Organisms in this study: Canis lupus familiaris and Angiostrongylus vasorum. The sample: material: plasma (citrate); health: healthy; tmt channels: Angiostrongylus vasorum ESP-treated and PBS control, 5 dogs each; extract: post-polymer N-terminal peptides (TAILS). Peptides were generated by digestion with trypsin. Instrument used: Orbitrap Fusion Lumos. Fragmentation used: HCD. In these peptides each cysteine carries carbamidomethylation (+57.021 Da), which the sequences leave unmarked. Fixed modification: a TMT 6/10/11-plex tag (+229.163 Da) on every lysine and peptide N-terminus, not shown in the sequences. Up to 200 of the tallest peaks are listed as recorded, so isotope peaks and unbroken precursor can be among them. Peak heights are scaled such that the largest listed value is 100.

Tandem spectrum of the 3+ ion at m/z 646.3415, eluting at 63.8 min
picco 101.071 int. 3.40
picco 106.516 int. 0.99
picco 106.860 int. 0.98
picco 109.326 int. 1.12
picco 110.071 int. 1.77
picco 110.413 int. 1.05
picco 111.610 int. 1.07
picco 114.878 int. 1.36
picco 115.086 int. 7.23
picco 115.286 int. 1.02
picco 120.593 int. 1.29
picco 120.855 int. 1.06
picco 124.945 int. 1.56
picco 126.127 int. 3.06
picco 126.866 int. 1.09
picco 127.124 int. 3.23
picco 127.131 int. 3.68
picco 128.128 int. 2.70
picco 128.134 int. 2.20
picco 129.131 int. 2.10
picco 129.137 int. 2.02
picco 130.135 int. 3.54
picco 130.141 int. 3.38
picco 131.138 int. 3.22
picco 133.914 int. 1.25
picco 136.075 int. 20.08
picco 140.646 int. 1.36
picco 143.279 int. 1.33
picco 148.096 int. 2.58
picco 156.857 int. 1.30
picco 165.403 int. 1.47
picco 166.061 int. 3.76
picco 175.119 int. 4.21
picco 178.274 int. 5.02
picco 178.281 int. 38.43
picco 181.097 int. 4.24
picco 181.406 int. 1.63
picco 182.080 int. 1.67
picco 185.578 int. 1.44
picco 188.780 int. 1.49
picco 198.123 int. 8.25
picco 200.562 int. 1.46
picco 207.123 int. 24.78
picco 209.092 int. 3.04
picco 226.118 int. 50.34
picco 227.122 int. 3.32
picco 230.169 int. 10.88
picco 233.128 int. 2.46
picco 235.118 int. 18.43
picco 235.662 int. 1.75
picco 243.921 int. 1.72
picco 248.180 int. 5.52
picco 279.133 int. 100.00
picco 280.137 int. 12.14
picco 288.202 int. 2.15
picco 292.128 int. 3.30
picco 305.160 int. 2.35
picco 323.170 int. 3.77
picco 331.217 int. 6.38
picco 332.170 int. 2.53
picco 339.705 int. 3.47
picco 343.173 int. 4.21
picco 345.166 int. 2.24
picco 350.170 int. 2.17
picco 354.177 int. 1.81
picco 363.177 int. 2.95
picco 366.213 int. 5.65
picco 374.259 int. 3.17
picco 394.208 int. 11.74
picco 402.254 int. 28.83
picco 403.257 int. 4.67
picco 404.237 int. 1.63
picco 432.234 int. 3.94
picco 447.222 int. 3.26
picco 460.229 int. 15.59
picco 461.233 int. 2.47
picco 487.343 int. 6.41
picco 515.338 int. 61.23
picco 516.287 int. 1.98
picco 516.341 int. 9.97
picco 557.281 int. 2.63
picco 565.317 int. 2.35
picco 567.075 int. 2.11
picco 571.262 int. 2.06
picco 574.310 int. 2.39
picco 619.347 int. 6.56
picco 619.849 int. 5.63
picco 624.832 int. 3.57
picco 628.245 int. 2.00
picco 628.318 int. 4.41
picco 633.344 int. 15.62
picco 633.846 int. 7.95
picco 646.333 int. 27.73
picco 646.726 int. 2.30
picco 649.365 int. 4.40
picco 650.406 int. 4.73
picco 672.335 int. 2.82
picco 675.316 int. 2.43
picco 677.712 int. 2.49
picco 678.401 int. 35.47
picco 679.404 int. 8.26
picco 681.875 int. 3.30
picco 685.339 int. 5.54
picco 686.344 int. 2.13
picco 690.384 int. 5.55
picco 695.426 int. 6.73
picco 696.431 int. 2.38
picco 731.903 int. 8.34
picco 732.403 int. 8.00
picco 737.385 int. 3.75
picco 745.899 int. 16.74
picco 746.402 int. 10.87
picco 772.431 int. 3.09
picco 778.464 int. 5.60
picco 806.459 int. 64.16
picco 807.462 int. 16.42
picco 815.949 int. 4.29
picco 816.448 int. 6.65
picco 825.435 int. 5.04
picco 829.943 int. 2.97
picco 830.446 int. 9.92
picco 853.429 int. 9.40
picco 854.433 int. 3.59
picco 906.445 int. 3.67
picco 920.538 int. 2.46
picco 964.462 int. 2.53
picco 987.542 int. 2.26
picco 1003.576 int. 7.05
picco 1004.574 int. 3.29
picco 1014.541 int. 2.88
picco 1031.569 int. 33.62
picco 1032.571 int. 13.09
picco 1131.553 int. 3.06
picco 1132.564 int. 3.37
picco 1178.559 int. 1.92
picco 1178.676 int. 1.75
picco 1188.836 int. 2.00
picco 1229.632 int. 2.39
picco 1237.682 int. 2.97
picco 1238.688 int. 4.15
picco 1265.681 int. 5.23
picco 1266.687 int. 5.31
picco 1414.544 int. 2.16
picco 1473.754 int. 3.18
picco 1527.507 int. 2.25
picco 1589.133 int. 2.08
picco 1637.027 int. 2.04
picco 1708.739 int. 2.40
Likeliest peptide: TAIYQPQPHPQPAPY
Match confidence: 99%
Modified residues: only the fixed ones | Intensity explained: 72% | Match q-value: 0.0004 | Measured neutral mass: 1936.003 Da | Residues whose order the peaks leave open: P6-Q7, P8-H9
Peak annotations: y1 182.080, y2 279.133, y3 350.170, y4 447.222, y6 672.335, y8 906.445, y10 1131.553, b1 331.217, b2 402.254, b3 515.338, b4 678.401, b5 806.459, b7 1031.569, b9 1265.681, b9^2+ 633.344, b10^2+ 681.875, b11^2+ 745.899, b13^2+ 829.943, b7-17 1014.541, b9-17^2+ 624.832, b11-17 1473.754, b11-17^2+ 737.385, a2 374.259, a3 487.343, a4 650.406, a5 778.464, a7 1003.576, a9 1237.682, internal-QP-28 198.123, internal-PH-28 207.123, internal-QP 226.118, internal-PH 235.118, internal-YQ 292.128, internal-PQP 323.170, internal-PHP 332.170, internal-QPQ 354.177, internal-QPH 363.177, internal-PQPA 394.208, internal-PQPH 460.229, internal-PQPHP 557.281, internal-PHPQPA 628.318, internal-PQPHPQ 685.339, imm. Q 101.071, imm. H 110.071, imm. Y 136.075, cleaved tag 230.169, reporter ion 126.127, reporter ion 127.124, reporter ion 127.131, reporter ion 128.128, reporter ion 128.134, reporter ion 129.131, reporter ion 129.137, reporter ion 130.135, reporter ion 130.141, reporter ion 131.138, internal-QP isotope 227.122, y2 isotope 280.137, b2 isotope 403.257, internal-PQPH isotope 461.233, b3 isotope 516.341, b9^2+ isotope 633.846, b4 isotope 679.404, internal-PQPHPQ isotope 686.344, b11^2+ isotope 746.402, b5 isotope 807.462, a7 isotope 1004.574, b7 isotope 1032.571, y10 isotope 1132.564, a9 isotope 1238.688, b9 isotope 1266.687